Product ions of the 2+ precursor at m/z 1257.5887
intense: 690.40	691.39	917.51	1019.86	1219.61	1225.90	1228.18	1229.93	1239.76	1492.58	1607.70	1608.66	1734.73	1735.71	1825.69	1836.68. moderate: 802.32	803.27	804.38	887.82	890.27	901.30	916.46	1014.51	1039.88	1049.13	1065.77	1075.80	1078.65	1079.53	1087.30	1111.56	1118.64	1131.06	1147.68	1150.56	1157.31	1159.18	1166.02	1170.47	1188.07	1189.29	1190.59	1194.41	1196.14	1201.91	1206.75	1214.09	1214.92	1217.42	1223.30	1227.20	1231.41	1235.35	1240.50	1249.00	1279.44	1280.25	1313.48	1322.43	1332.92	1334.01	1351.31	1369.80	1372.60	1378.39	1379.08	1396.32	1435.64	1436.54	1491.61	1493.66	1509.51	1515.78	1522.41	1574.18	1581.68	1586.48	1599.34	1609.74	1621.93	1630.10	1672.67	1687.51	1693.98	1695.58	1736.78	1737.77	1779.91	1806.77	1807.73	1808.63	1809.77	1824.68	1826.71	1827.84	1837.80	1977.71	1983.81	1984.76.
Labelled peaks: 690.40 is y6+ | 691.39 is y6+ iso1 | 803.27 is y7+ | 804.38 is y7+ iso1 | 890.27 is b9-NH3+ | 916.46 is y8+ | 1049.13 is y18++ | 1435.64 is y12+ | 1436.54 is y12+ iso1 | 1492.58 is y13+ | 1493.66 is y13+ iso1 | 1607.70 is y14+ | 1608.66 is y14+ iso1 | 1735.71 is y15+ | 1736.78 is y15+ iso1 | 1806.77 is b17-H2O+ | 1824.68 is b17+ | 1836.68 is y16+ | 1837.80 is y16+ iso1 | 1983.81 is y17+ | 1984.76 is y17+ iso1
Putative peptide: TTGSALFTQN[Deamidated]GC[Carbamidomethyl]ETELIGLEESR
Confidence: weak
Neutral mass: 2513.163 Da

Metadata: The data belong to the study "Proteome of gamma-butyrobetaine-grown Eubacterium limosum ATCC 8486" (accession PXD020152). Sample origin: Eubacterium limosum. Sample details: strain: ATCC 8486; genome: CP019962.1; material: cells; treatment: gamma-butyrobetaine as growth substrate; dose: 50 mM; medium: defined anaerobic low salt medium. Enzymatic digestion was performed using trypsin. MS instrument: Orbitrap Fusion. The fragment scans are low resolution (about ±0.5 m/z).